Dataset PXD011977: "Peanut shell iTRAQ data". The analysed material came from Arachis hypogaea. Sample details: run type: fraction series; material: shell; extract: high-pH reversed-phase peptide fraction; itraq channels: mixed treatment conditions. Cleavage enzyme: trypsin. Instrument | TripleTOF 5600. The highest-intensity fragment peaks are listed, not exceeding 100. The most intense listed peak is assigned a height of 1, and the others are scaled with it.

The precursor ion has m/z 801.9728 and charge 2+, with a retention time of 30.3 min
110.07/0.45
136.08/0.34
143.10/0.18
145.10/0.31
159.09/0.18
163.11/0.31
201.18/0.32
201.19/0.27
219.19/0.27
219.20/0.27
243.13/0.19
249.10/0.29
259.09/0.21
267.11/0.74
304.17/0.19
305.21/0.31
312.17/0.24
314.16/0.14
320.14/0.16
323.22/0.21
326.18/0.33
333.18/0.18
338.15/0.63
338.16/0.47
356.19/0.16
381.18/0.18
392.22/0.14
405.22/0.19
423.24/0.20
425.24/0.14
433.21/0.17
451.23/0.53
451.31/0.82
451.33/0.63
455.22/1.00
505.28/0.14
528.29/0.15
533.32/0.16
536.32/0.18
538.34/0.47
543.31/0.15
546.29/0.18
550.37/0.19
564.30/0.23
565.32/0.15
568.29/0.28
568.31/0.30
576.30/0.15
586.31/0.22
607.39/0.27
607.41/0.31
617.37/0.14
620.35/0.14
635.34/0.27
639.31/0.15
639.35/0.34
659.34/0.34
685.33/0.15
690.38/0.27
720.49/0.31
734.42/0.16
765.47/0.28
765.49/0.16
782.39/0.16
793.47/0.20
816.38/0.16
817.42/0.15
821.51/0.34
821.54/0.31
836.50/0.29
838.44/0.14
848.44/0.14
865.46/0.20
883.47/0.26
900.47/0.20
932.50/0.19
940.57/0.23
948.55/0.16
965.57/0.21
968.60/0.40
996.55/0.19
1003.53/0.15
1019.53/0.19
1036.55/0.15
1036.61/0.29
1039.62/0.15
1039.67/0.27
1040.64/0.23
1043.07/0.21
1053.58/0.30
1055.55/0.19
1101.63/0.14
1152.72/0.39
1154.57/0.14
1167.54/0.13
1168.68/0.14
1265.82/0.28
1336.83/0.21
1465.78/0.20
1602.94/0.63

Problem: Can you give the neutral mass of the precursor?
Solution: In daltons, 1601.931, from (m/z − 1.00728) × 2.

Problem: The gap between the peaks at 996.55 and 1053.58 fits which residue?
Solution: The residue matching the gap of 57.03 is glycine (G), residue mass 57.02.

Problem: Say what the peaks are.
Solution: 451.31 y1+ | 607.41 y3+ | 720.49 y4+ | 821.54 y5+ | 968.60 y6+ | 1039.62 y7+ | 1152.72 y8+ | 1265.82 y9+ | 1336.83 y10+ | 267.11 b2+ | 338.15 b3+ | 451.23 b4+ | 635.34 b6+ | 883.47 b8+ | 996.55 b9+ | 1053.58 b10+ | 249.10 b2-H2O+ | 320.14 b3-H2O+ | 433.21 b4-H2O+ | 546.29 b5-H2O+ | 865.46 b8-H2O+ | 423.24 a4+ | 793.47 precursor-NH3++ | 110.07 immonium H | 305.21 tag ion

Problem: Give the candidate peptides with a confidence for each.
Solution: EHALLAFTLGVK(itraq8)
Estimated probability: 0.99

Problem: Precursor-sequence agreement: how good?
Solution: Using the theoretical m/z of 801.9797, one obtains an error of -8.6 ppm.

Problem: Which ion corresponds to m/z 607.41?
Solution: The peak at m/z 607.41 is y3+: the last 3 residues (GVK), charge 1+.

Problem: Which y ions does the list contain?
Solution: y1, y3, y4, y5, y6, y7, y8, y9 and y10.